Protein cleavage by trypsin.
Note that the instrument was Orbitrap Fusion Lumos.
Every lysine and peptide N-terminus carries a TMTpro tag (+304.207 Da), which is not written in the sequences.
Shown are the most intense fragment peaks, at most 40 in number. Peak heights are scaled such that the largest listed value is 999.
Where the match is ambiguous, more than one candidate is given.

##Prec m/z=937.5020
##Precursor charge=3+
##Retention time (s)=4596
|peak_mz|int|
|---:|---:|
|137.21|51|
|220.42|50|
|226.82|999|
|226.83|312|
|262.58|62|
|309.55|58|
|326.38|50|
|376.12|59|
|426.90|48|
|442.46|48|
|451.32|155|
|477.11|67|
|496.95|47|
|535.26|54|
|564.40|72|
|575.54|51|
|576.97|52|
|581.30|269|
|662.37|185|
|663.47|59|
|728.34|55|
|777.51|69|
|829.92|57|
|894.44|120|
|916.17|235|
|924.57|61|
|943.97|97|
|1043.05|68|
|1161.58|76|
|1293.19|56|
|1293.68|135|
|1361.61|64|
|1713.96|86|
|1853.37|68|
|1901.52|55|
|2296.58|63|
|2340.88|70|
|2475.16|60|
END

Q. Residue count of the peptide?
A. 19 residues in total.

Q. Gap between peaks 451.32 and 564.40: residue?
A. The two peaks differ by 113.08; this matches leucine or isoleucine (L/I), residue mass 113.08.

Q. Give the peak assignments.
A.
- y1 +K, 451.32
- y2 +I, 564.40
- y3 +V, 663.47
- y4 +N, 777.51
- b3 +EID, 662.37
- b7, 1161.58
- b7^2+, 581.30
- b12^2+, 829.92
- b13^2+ +E, 894.44
- b14^2+ +V, 943.97
- precursor-CH4SO^3+, 916.17

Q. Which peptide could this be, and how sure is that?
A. EIDMRPDPITADEVM(+15.99)NVIK
Confidence in the match: 99%

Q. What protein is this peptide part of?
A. Glutamyl-tRNA amidotransferase (Bd0240, Q6MR59), residues 37 to 55.

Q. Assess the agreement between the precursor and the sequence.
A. The error is -0.3 ppm, given a calculated m/z of 937.5023.